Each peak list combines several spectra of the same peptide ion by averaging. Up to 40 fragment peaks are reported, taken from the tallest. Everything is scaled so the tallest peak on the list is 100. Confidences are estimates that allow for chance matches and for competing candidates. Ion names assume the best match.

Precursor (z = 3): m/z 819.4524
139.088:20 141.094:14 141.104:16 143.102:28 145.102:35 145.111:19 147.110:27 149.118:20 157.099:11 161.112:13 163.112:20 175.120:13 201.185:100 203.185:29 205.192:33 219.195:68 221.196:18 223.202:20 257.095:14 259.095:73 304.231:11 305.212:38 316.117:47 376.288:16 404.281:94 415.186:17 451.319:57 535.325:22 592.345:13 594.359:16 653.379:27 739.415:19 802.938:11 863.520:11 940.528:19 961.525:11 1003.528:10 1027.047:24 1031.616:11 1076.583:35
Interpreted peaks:
  451.319 y_1
  653.379 y_3
  863.520 y_5
  1031.616 y_7
  594.359 y_8++
  802.938 y_13++
  961.525 y_16++
  1027.047 y_17++
  404.281 b_1
  535.325 b_2
  592.345 b_3
  739.415 b_4
  1003.528 b_17++
  376.288 a_1
  305.212 whole tag
Sequence: [+304.2054]-VMGFIGGTSDRPAPISDK[+304.2054] (99%)
Formula: C94[13C]14H178N28[15N]2O32S
Matched intensity: 34%
Bonds covered: 10 of 17
Taxon: Escherichia coli

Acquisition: Sample origin: Escherichia coli. Fragment ions were generated by HCD.